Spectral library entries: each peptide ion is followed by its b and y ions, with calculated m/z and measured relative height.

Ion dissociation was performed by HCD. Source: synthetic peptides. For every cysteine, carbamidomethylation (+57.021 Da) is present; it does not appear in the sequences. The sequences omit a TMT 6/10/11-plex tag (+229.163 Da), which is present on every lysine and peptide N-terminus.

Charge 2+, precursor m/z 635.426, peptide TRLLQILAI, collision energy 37
132.102 11 y1+
203.139 17 y2+
316.223 2 y3+
357.247 4 b4++
421.276 63 b5++
470.321 1 y8++
477.819 75 b6++
487.319 2 b2+
534.361 100 b7++
569.879 52 b8++
713.487 3 b4+
841.546 19 b5+
939.635 1 y8+
954.630 17 b6+
1067.714 7 b7+
1138.751 3 b8+

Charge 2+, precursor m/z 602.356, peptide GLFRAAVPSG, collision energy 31
163.071 3 y2+
260.124 100 y3+
287.192 4 b1+
359.193 5 y4+
387.745 2 b5++
400.276 7 b2+
423.263 25 b6++
472.798 54 b7++
521.324 20 b8++
547.344 3 b3+
564.840 18 b9++
703.445 2 b4+
804.436 4 y8+
845.519 5 b6+
944.588 27 b7+

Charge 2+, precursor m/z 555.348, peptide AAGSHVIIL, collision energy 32
245.186 3 y2+
327.182 84 b5++
376.716 100 b6++
433.258 43 b7++
489.800 7 b8++
516.298 5 b4+
653.357 14 b5+
752.425 5 b6+
865.509 1 b7+

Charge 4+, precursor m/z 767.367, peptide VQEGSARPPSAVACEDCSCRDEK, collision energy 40
329.239 51 b1+
376.276 44 y1+
388.727 5 y4++
457.297 38 b2+
468.742 5 y5++
479.269 41 b7++
505.318 51 y2+
512.258 4 y6++
586.340 27 b3+
592.273 100 y7++
619.838 8 b10++
620.345 39 y3+
643.361 20 b4+
649.787 16 y8++
655.357 25 b11++
703.978 11 y16+++
704.891 34 b12++
714.308 4 y9++
730.393 42 b5+
740.409 28 b13++
794.324 10 y10++
801.430 23 b6+
820.425 8 b14++
827.709 8 y20+++
829.842 19 y11++
854.716 6 b21+++
879.376 10 y12++
884.946 15 b15++
897.730 5 b22+++
913.409 10 y22+++
914.895 8 y13++
942.460 53 b16++
957.531 5 b7+
958.411 14 y14++
1006.937 22 y15++
1022.475 5 b17++
1023.509 5 y6+
1055.464 32 y16++
1183.540 15 y7+
1298.567 10 y8+
1369.610 9 y22++
1427.609 6 y9+
1658.677 8 y11+

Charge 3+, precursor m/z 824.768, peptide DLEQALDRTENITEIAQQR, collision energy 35
175.119 71 y1+
303.178 14 y2+
345.197 64 b1+
431.236 14 y3+
458.281 21 b2+
502.273 21 y4+
585.819 21 b8++
587.324 50 b3+
615.357 50 y5+
700.865 29 b10++
715.382 36 b4+
729.887 100 y12++
744.400 21 y6+
757.886 36 b11++
786.419 43 b5+
814.428 21 b12++
845.448 43 y7+
864.952 14 b13++
879.461 7 y15++
899.504 21 b6+
929.473 79 b14++
943.490 21 y16++
958.532 14 y8+
986.015 21 b15++
1008.011 14 y17++
1014.531 36 b7+
1021.534 21 b16++
1064.553 36 y18++
1072.575 29 y9+
1085.563 7 b17++
1149.592 14 b18++
1201.617 7 y10+
1302.665 14 y11+

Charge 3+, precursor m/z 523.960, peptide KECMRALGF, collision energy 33
166.086 100 y1+
223.108 66 y2+
294.218 30 b1++
358.739 39 b2++
407.229 11 y4+
438.754 27 b3++
504.275 18 b4++
694.370 56 y6+
702.896 18 b8++
854.401 23 y7+
983.444 15 y8+